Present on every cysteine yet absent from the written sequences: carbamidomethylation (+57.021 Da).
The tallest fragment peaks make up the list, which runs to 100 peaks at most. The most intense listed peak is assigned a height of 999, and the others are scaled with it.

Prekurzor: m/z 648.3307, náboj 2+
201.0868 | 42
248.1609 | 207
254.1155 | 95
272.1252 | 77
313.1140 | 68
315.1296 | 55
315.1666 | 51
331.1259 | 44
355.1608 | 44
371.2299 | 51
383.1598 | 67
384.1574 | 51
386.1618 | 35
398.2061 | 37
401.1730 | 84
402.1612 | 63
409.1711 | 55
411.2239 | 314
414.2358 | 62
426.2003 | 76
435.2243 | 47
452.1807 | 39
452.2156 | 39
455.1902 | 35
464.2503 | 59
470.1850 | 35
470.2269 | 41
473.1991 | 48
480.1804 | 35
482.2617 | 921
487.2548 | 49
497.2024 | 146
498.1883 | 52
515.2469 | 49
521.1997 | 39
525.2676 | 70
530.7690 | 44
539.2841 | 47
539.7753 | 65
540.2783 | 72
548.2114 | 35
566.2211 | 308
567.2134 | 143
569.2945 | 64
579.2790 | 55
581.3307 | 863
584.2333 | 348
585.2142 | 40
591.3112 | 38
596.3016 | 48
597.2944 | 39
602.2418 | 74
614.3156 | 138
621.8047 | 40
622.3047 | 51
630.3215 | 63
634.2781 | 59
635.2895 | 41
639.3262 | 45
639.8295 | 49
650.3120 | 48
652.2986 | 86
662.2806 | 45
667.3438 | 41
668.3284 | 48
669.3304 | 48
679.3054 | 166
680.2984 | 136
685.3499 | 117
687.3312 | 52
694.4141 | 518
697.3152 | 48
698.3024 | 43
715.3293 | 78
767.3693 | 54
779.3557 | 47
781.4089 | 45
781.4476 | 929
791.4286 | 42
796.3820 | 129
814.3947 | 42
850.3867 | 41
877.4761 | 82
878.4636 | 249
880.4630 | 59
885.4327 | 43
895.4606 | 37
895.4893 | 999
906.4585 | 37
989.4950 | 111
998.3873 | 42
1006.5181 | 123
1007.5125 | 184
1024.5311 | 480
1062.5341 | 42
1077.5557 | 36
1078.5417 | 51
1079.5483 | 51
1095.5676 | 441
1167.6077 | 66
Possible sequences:
1. EAAENSLVAYTK | very strong, 99%
Mods: none
Chemical formula: C56H90N14O21
Calculated monoisotopic mass: 1294.6405 Da
Observed mass: 1294.647 Da
Order taken from the database: E1-A2, T11-K12
Identified fragments: 201.09 -> b2, 248.16 -> y2, 254.12 -> b3-H2O, 272.13 -> b3, 313.11 -> int(ENS-H2O), 315.13 -> int(AEN), 315.17 -> int(NSL), 331.13 -> int(ENS), 371.23 -> int(SLVA), 383.16 -> b4-H2O, 402.16 -> int(AENS), 411.22 -> y3, 414.24 -> int(NSLV), 435.22 -> int(VAYT), 464.25 -> y4-H2O, 482.26 -> y4, 497.20 -> b5-H2O, 498.19 -> b5-NH3, 539.28 -> y10-H2O 2+, 539.78 -> y10-NH3 2+, 540.28 -> y10-NH3 2+ iso1, 581.33 -> y5, 584.23 -> b6-H2O, 585.21 -> b6-NH3, 602.24 -> b6, 639.33 -> precursor-H2O 2+, 639.83 -> precursor-H2O 2+ iso1, 687.33 -> a7, 694.41 -> y6, 697.32 -> b7-H2O, 698.30 -> b7-NH3, 715.33 -> b7, 781.45 -> y7, 796.38 -> b8-H2O, 814.39 -> b8, 877.48 -> y8-H2O, 878.46 -> y8-NH3, 885.43 -> b9, 895.49 -> y8, 1006.52 -> y9-H2O, 1007.51 -> y9-NH3, 1024.53 -> y9, 1077.56 -> y10-H2O, 1078.54 -> y10-NH3, 1079.55 -> y10-NH3 iso1, 1095.57 -> y10

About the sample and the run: Organism: Adineta vaga. Sample conditions: material: whole animal soluble protein extract. The digestion used trypsin. Instrument of acquisition: timsTOF Pro.